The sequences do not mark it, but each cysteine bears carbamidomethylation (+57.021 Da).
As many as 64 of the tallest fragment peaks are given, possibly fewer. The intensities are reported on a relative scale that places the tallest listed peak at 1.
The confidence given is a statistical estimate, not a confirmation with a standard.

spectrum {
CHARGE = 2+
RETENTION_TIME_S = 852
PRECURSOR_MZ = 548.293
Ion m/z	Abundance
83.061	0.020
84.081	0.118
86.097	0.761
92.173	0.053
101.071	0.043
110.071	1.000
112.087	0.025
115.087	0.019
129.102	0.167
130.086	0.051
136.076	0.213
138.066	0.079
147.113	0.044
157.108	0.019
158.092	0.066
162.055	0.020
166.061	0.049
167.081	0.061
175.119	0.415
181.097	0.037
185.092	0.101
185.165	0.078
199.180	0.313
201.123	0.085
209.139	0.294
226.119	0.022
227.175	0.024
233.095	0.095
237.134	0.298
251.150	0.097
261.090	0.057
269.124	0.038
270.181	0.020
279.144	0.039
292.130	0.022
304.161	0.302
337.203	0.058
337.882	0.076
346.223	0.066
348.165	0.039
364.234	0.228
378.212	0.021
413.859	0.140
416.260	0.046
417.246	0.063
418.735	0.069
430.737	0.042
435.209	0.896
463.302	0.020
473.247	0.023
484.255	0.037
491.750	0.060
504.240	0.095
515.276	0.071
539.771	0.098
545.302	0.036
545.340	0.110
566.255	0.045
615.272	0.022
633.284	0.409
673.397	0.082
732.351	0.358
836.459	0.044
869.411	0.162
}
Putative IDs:
* IIHVEAEER | 99%
Modifications: none
Chemical formula: C47H78N14O16
Calculated mass: 1094.5720 Da
Source protein: GMP synthase [glutamine-hydrolyzing] (guaA, B6EGZ6)
Species: Aliivibrio salmonicida
Neutral mass: 1094.571 Da
Order not shown by the fragments: A6-E7
Fragment annotation:
ion	m/z
y1	175.12
y2	304.16
y4	504.24
y5	633.28
y6	732.35
y7	869.41
y7++	435.21
y8++	491.75
b2	227.18
b3	364.23
b4	463.30
y1-H2O	157.11
y1-NH3	158.09
y5-H2O	615.27
b3-H2O	346.22
a2	199.18
internal HV-CO	209.14
internal HV	237.13
internal IH	251.15
imm. L/I	86.10
imm. H	110.07
imm. R-NH3	112.09
Looks chimeric with: EMYQKLER (2+), giving b2 261.09, y3 417.25, y4 545.34, y5 673.40, y6 836.46

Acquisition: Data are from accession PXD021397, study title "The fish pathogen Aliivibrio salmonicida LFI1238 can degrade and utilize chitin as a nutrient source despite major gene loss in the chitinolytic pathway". Source species: Aliivibrio salmonicida LFI1238. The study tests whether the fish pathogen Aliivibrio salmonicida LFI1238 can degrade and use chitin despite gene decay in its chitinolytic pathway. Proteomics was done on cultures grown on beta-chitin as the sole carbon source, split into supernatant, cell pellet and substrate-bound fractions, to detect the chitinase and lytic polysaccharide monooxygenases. Experimental condition: strain: LFI1238; medium: minimal medium with 1% beta-chitin as sole carbon source; time: mid-exponential phase. Protein cleavage by trypsin. The measurements used Q Exactive as the mass spectrometer and HCD for fragmentation.